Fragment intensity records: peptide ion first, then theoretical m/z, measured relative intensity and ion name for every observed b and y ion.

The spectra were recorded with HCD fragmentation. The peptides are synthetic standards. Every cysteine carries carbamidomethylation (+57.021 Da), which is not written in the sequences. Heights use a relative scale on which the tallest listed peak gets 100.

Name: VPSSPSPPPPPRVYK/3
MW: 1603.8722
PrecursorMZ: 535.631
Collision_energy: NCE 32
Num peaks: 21
147.113 6 y1
197.128 9 b2
284.160 3 b3
371.193 8 b4
380.229 5 y6++
428.756 21 y7++
477.282 30 y8++
525.808 85 y9++
555.277 59 b6
569.324 3 y10++
617.851 8 y11++
652.330 8 b7
661.367 5 y12++
662.398 19 y5
704.883 9 y13++
753.409 8 y14++
759.451 64 y6
856.504 100 y7
953.557 42 y8
1050.609 11 y9
1137.641 3 y10

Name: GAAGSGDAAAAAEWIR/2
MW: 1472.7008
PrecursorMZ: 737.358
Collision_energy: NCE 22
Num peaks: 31
129.066 6 b2
175.119 20 y1
200.103 8 b3
257.124 13 b4
288.203 14 y2
344.156 26 b5
401.178 8 b6
474.282 24 y3
516.205 16 b7
587.242 27 b8
603.325 33 y4
609.299 5 y12++
637.810 36 y13++
658.279 36 b9
673.328 70 y14++
674.362 58 y5
708.847 5 y15++
729.316 27 b10
745.399 73 y6
800.353 29 b11
816.436 100 y7
871.390 15 b12
887.473 80 y8
958.510 42 y9
1000.433 13 b13
1073.537 29 y10
1130.559 59 y11
1186.512 8 b14
1217.591 24 y12
1274.612 16 y13
1299.596 10 b15

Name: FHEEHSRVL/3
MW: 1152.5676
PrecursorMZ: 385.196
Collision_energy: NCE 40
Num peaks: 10
132.102 8 y1
231.170 8 y2
285.135 50 b2
306.185 21 y5++
387.271 17 y3
414.177 17 b3
474.303 100 y4
611.362 29 y5
740.405 21 y6
869.448 21 y7